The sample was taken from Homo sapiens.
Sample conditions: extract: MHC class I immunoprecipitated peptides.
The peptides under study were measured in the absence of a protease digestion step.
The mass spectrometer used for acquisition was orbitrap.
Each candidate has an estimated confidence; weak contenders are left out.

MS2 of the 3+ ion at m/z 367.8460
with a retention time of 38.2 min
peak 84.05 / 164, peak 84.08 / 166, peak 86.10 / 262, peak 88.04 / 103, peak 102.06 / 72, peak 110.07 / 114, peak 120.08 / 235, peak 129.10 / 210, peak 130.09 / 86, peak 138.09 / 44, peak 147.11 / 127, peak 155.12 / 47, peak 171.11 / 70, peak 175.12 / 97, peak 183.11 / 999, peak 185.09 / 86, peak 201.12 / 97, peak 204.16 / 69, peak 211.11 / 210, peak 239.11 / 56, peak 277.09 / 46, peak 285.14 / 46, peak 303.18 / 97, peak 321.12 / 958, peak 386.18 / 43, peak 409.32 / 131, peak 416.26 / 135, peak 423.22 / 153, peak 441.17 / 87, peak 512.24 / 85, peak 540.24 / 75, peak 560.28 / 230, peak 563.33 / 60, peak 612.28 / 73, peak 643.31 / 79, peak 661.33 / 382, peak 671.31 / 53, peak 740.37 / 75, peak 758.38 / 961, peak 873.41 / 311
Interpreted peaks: y1 +K at 147.11 | y3 +FE at 423.22 | y4 +H at 560.28 | y5 +T at 661.33 | y7 +DP at 873.41 | y1-H2O at 129.10 | y1-NH3 at 130.09 | y5-H2O at 643.31 | y6-H2O at 740.37 | b2-H2O at 211.11 | a1 at 102.06 | a2 at 201.12 | int(TH) at 239.11 | int(HF) at 285.14 | int(PTHFE) at 612.28 | imm E-H2O at 84.05 | imm K-NH3 at 84.08 | imm D at 88.04 | imm H at 110.07 | imm F at 120.08
Interpretation: EVDPTHFEK, very high
Precursor error: +2.1 ppm; Share of listed intensity explained: 40%; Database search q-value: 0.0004; Source protein: Tyrosine-protein kinase JAK1 (JAK1, P23458); Protein positions: 864-872; Organism: Homo sapiens; Neutral mass: 1100.516 Da
Apparently also in the isolation window: SSHEVFLQR (3+, m/z 368.19): y1 at 175.12 | y2 at 303.18 | y3 at 416.26 | b4 at 441.17 | b5 at 540.24 | y4 at 563.33